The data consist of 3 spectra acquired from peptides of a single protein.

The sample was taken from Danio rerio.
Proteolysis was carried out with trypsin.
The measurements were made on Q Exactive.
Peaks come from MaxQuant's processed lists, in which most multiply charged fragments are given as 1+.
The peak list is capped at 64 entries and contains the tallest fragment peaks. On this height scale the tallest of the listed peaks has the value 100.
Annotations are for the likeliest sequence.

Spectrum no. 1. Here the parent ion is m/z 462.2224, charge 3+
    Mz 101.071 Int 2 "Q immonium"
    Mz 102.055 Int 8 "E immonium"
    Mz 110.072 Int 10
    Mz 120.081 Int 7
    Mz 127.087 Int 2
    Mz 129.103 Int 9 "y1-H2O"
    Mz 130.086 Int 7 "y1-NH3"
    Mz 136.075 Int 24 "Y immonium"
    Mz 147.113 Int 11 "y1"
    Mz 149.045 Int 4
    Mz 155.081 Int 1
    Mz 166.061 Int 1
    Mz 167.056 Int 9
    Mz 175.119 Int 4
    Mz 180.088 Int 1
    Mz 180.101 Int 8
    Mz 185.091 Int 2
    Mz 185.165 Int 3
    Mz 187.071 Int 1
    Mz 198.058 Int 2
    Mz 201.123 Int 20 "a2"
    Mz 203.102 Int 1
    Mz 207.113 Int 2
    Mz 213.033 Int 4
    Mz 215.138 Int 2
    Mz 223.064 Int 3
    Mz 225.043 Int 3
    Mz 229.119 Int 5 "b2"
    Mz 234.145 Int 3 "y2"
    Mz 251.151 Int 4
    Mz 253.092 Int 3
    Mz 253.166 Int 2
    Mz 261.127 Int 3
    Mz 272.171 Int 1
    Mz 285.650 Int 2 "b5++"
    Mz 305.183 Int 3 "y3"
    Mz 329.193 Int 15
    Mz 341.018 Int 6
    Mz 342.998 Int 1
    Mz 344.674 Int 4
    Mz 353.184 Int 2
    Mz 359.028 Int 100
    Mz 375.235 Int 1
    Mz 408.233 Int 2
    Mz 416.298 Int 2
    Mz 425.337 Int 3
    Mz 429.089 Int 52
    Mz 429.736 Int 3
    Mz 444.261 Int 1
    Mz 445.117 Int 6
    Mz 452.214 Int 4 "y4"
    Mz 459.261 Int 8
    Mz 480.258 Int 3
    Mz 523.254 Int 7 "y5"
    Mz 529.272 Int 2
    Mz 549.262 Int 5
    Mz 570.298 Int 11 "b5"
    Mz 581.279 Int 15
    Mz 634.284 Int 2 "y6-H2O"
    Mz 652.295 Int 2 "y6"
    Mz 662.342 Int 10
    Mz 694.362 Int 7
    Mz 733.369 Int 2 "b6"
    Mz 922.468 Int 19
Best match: DIRGQYEAM[Oxidation]ASK (confidence 99%)

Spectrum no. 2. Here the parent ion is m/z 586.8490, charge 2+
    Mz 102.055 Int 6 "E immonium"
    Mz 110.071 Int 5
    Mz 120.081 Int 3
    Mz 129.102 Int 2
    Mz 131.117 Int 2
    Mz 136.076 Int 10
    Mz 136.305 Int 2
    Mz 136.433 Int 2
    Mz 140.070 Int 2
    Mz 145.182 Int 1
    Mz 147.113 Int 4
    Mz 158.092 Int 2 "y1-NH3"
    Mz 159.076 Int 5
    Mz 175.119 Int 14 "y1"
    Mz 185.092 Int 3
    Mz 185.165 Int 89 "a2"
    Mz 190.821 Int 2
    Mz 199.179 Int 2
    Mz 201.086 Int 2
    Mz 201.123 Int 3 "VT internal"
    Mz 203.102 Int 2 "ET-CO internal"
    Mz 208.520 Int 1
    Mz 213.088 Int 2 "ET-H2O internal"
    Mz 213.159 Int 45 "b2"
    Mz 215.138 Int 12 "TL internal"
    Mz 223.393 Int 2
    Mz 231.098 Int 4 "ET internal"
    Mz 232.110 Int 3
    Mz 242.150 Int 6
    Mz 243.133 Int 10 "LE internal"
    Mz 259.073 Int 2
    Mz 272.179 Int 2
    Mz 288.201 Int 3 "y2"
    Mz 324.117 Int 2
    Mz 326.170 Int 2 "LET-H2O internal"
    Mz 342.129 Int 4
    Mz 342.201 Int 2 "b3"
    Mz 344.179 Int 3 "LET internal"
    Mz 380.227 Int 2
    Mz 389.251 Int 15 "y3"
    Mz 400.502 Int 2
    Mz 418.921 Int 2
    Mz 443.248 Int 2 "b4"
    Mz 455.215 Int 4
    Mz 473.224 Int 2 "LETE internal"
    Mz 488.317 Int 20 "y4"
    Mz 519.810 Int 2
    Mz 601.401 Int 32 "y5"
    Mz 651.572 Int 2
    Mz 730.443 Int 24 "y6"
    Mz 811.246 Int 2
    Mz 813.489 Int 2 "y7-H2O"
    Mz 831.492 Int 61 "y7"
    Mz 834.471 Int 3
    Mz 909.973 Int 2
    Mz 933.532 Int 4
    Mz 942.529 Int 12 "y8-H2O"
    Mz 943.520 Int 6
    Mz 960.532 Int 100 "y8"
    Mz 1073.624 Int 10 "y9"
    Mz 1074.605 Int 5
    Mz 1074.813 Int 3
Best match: VLETELVTLR (confidence 99%)

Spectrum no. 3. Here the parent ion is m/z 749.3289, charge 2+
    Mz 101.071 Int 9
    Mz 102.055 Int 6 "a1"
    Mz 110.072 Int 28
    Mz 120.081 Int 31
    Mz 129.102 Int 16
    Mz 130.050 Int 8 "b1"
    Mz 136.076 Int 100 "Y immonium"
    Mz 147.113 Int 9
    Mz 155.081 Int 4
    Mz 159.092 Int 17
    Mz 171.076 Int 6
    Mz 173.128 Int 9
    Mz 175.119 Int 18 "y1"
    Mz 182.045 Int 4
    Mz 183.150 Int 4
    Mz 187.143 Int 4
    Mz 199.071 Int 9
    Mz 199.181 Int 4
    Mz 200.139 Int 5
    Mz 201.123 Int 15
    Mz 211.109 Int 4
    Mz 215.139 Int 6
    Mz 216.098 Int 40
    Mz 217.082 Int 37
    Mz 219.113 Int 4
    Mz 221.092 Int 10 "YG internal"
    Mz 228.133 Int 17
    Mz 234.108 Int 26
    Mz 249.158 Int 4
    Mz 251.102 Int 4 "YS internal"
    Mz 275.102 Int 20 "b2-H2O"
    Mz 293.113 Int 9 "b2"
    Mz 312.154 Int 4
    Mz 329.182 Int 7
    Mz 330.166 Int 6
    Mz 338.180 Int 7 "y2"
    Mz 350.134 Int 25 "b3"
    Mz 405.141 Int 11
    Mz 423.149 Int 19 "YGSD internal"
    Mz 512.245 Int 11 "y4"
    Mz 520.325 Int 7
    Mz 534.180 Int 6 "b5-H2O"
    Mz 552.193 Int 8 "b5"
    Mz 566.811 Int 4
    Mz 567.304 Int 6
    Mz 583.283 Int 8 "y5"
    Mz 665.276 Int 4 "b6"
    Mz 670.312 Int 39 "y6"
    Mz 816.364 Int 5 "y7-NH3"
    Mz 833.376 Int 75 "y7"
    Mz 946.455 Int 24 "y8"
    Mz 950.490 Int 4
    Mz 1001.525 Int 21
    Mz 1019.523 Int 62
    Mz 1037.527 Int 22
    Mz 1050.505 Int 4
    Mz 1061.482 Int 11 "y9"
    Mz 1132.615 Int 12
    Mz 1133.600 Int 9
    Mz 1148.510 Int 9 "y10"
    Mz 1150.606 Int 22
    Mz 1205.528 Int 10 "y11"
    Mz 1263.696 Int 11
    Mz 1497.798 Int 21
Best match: [Acetyl]-SYGSDIYSASSYR (confidence 99%)

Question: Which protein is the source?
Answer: Internexin neuronal intermediate filament protein, alpha b (inab, F1Q8F1).

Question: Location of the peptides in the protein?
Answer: SYGSDIYSASSYR (2-14), VLETELVTLR (113-122), DIRGQYEAMASK (256-267).

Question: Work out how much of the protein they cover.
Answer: They cover 7% of the protein, 35 of its 469 residues.